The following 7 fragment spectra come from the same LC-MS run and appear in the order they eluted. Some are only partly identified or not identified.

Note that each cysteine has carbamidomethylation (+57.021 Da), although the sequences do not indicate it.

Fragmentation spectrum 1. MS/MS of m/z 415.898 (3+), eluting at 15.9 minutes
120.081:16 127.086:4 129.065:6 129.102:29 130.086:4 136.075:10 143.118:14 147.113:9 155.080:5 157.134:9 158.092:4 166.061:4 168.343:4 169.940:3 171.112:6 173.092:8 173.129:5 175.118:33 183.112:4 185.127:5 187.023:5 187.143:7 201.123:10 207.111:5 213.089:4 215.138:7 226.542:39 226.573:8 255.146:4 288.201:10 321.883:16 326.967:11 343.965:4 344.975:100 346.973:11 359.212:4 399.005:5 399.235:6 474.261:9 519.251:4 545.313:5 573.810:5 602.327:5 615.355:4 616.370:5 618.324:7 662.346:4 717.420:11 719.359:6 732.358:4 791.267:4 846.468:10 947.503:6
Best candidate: VGAATETALKER
Confidence: 85%
Lower-ranked matches: another sequence or form (prob. 15%)
Matched peaks: y1 175.12; y5 616.37; y6 717.42; y6 2+ 359.21; y7 846.47; y8 947.50; y8 2+ 474.26; y11 2+ 573.81; y1-NH3 158.09; a2 129.10

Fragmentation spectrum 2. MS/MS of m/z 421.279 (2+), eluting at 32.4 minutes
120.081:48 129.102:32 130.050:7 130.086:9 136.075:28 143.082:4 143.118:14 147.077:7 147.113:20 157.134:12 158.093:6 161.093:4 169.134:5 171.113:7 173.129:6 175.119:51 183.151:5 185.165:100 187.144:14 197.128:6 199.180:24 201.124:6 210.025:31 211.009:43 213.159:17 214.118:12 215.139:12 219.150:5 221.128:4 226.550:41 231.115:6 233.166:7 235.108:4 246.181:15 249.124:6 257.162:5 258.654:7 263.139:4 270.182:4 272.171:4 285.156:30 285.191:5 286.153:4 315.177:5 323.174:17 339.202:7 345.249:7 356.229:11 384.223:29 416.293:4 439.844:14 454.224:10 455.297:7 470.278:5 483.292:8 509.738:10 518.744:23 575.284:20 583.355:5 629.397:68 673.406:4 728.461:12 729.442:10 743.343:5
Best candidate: LVGGVAVVK
Confidence: 95%
Matched peaks: y1 147.11; y2 246.18; y3 345.25; y4 416.29; y7 629.40; y8 728.46; b2 213.16; b3 270.18; y1-H2O 129.10; y1-NH3 130.09; y8-NH3 2+ 356.23; a2 185.17; int VGG 214.12; int GGVA 285.16

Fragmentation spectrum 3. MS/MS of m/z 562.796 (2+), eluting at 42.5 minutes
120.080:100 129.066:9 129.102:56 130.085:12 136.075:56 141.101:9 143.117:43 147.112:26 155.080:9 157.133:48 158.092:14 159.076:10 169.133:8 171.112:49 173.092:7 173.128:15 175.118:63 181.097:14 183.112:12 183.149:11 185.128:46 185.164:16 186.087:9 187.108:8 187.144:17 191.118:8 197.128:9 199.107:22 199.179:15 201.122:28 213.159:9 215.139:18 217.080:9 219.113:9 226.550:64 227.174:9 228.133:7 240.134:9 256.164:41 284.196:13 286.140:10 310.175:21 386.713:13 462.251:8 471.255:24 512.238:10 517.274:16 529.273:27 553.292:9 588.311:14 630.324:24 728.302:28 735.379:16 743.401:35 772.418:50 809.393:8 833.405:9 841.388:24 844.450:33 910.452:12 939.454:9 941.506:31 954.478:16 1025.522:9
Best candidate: VAILSESDYK
Confidence: 95%
Matched peaks: y1 147.11; y2 310.18; y4 512.24; y6 728.30; y7 841.39; y8 954.48; y9 1025.52; b2 171.11; b3 284.20; y1-H2O 129.10; y1-NH3 130.09; a2 143.12; immonium Y 136.08

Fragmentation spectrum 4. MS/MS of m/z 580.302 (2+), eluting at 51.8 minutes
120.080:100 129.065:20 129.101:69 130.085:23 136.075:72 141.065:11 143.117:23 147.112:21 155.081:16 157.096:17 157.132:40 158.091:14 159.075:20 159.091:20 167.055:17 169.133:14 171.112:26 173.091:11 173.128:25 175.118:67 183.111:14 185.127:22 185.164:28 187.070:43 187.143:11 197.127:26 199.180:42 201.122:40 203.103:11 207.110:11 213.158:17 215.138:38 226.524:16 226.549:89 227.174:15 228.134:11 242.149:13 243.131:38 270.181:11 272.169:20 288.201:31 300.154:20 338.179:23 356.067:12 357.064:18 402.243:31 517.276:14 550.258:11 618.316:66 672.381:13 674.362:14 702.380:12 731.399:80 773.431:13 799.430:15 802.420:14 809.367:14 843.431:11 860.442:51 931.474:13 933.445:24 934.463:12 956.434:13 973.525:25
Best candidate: GELEITDLNR
Confidence: 98%
Matched peaks: y1 175.12; y3 402.24; y4 517.28; y5 618.32; y6 731.40; y7 860.44; y8 973.53; b2 187.07; b3 300.15; y1-NH3 158.09; a2 159.08

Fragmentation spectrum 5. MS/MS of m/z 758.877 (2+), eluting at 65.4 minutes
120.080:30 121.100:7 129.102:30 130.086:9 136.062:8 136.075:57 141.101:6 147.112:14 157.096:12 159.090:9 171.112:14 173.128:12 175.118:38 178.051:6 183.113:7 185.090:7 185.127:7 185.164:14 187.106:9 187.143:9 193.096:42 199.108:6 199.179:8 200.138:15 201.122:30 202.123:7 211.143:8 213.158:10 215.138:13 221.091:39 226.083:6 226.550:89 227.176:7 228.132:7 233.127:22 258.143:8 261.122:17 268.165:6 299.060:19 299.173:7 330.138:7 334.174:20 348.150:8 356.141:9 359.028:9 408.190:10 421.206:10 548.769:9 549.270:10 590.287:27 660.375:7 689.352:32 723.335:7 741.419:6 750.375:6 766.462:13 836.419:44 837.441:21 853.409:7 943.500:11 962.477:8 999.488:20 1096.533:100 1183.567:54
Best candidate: AVYSCIYEDLKR
Confidence: 50%
Lower-ranked matches: another sequence or form (prob. 50%)
Matched peaks: y1 175.12; y8 1096.53; y8 2+ 548.77; y9 1183.57; b2 171.11; b3 334.17; b4 421.21; immonium Y 136.08; y8 2+ isotope 549.27

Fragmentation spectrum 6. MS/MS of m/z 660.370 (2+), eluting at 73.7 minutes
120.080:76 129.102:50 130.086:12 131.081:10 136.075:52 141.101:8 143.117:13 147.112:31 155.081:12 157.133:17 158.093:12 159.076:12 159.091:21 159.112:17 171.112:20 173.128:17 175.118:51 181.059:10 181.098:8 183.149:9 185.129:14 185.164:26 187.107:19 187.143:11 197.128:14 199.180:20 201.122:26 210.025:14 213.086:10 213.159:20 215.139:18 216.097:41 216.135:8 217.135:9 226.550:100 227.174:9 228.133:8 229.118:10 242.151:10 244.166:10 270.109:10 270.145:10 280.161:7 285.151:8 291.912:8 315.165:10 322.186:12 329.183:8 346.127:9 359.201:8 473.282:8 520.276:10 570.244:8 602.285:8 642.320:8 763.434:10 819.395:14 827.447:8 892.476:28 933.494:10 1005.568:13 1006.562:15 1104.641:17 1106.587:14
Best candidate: SQVLDTIQLFR
Confidence: 70%
Lower-ranked matches: another sequence or form (prob. 30%)
Matched peaks: y1 175.12; y2 322.19; y7 892.48; y8 1005.57; y9 1104.64; b2 216.10; b3 315.17; y1-NH3 158.09; immonium F 120.08

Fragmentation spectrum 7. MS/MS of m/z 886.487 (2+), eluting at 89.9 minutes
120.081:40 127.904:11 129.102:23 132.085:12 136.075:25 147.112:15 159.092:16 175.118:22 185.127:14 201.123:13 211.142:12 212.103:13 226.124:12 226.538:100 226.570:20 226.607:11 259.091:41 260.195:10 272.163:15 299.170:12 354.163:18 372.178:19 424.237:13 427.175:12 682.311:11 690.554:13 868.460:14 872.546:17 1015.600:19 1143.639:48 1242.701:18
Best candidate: EEIASVGAGQIVAVMGLK
Confidence: 90%
Matched peaks: y1 147.11; y2 260.20; y10 1015.60; y12 1143.64; y13 1242.70; b2 259.09; b3 372.18; y1-H2O 129.10; b3-H2O 354.16; int GQI 299.17

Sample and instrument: Sample details: material: tomb wall material. The proteins underwent trypsin digestion. The instrument used was Orbitrap Exploris 480.